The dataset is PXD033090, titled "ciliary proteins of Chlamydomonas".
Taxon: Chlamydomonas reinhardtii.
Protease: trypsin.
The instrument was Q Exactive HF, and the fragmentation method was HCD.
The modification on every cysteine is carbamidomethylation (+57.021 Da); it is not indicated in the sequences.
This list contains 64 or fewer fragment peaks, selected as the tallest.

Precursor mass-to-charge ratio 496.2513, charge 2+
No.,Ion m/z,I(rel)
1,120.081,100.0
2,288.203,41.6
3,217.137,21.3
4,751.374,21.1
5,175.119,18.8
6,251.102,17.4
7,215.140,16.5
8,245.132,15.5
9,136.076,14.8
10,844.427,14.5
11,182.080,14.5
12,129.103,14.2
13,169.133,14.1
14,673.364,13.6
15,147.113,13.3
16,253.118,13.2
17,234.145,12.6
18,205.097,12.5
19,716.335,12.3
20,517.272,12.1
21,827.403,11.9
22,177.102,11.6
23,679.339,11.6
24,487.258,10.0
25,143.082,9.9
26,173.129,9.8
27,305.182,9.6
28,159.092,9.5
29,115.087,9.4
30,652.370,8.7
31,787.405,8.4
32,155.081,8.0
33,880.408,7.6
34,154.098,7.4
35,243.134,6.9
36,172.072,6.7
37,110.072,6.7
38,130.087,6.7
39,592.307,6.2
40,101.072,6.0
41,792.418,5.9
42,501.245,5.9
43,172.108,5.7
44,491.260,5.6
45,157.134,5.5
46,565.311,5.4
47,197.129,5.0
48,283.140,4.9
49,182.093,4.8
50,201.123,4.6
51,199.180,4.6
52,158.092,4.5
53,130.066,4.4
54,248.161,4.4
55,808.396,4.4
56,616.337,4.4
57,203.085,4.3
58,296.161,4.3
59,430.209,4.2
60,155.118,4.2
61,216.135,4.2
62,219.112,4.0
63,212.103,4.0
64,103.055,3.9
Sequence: FGNGVNDLR
Probability correct: 0.99
Lower-ranked matches: n/a
Modifications: none; Calculated monoisotopic mass: 990.4883 Da; Precursor error: -0.2 ppm; Backbone bonds with an ion: 7 of 8; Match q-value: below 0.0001; Source protein: Uncharacterized protein (CHLRE_06g298500v5, A0A2K3DQR9); Taxon: Chlamydomonas reinhardtii; Residues whose order the peaks leave open: N6-D7
Peaks accounted for:
y1: 175.12
y2: 288.20
y4: 517.27
y5: 616.34
y6: 673.36
y7: 787.41
y8: 844.43
b2: 205.10
y1-NH3: 158.09
y8-NH3: 827.40
a2: 177.10
immonium F: 120.08
Further peaks fit a co-eluting peptide: QALSTWASK (2+, m/z 496.27): y1 147.11, y2 234.15, y3 305.18, y4 491.26, y5 592.31, y6 679.34